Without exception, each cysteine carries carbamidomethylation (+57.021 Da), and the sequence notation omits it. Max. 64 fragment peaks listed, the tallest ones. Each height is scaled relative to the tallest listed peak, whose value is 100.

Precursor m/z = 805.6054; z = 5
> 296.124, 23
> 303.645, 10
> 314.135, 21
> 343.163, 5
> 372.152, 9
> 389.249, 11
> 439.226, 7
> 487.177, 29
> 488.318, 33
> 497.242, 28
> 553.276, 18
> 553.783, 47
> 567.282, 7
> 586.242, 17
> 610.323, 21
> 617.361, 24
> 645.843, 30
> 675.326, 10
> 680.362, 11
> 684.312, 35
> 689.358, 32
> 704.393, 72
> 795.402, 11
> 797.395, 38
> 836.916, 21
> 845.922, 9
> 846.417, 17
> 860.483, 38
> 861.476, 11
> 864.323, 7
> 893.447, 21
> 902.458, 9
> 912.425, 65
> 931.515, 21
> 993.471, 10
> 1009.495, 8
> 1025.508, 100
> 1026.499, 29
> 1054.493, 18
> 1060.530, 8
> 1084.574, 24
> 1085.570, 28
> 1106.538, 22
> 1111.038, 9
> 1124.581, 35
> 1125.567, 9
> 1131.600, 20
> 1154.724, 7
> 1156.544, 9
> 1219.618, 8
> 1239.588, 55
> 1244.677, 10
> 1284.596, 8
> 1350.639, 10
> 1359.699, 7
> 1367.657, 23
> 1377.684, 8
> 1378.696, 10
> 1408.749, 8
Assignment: SVRHPETGEIIASPDTLITEDM(ox)AHYIAEAGVSEVTIR
Confidence: 90%
Close rivals: -
PTMs: oxidation on M22 | Molecular formula: C173H279N47O61S | Share of listed intensity explained: 50% | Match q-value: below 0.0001 | Protein match: DNA-directed RNA polymerase subunit beta' (rpoC, Q8DS47) | Location: 852-888 | Species: Streptococcus mutans | Measured neutral mass: 4022.991 Da
Peak annotations: 389.25 = y3 | 488.32 = y4 | 617.36 = y5 | 704.39 = y6 | 860.48 = y8 | 931.52 = y9 | 1131.60 = y11 | 1244.68 = y12 | 1054.49 = y19++ | 1111.04 = y20++ | 1367.66 = y25++ | 993.47 = b9 | 497.24 = b9++ | 1106.54 = b10 | 553.78 = b10++ | 610.32 = b11++ | 645.84 = b12++ | 689.36 = b13++ | 795.40 = b15++ | 845.92 = b16++ | 902.46 = b17++ | 846.42 = b8-H2O | 1359.70 = b13-H2O | 680.36 = b13-H2O++ | 836.92 = b16-H2O++ | 893.45 = b17-H2O++ | 296.12 = internal PDT-H2O | 314.14 = internal PDT

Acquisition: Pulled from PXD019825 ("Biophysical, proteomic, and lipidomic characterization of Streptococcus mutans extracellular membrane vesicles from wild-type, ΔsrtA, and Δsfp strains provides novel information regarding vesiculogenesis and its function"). This sample is of Streptococcus mutans serotype C origin. Sample details: material: cytoplasmic membrane; medium: Terleckyj defined medium; genotype: sfp deletion. Digestion was done with trypsin. Measured on Q Exactive HF.